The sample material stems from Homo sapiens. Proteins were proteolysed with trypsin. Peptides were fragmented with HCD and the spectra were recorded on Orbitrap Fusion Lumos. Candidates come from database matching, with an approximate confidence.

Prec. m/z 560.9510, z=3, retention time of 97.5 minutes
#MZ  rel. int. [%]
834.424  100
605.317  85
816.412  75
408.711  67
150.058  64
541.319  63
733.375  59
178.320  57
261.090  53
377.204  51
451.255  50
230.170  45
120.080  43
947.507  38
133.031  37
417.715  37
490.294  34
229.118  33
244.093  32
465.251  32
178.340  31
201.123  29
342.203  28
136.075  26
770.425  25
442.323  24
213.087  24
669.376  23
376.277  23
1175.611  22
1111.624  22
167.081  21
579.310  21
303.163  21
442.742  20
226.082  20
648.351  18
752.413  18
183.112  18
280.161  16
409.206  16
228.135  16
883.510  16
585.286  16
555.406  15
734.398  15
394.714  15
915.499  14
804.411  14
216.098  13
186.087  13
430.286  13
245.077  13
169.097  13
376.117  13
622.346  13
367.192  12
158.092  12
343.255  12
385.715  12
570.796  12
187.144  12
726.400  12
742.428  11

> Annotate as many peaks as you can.
y1 +M 150.06
b1 +(+229.16)-M(+15.99) 377.20
b2 +L 490.29
b3 +D 605.32
b4 +Q 733.38
b5 +T 834.42
b6 +L 947.51
b8 +LD 1175.61
y2-18 261.09
y3-17 376.12
b3-64 541.32
b4-64 669.38
b5-64 770.43
b5-18 816.41
b6-64 883.51
b8-64 1111.62
int LLD 342.20
cleaved tag 230.17

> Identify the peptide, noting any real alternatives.
(+229.16)-M(+15.99)LDQTLLDLNEM - 99%

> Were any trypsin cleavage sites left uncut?
Missed sites: 0.

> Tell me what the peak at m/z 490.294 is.
It is b2 at m/z 490.294: the first 2 residues (ML), charge 1+.

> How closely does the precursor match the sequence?
The calculated m/z equals 560.9510; accordingly, the error equals -0.1 ppm.

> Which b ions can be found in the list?
b1, b2, b3, b4, b5, b6 and b8.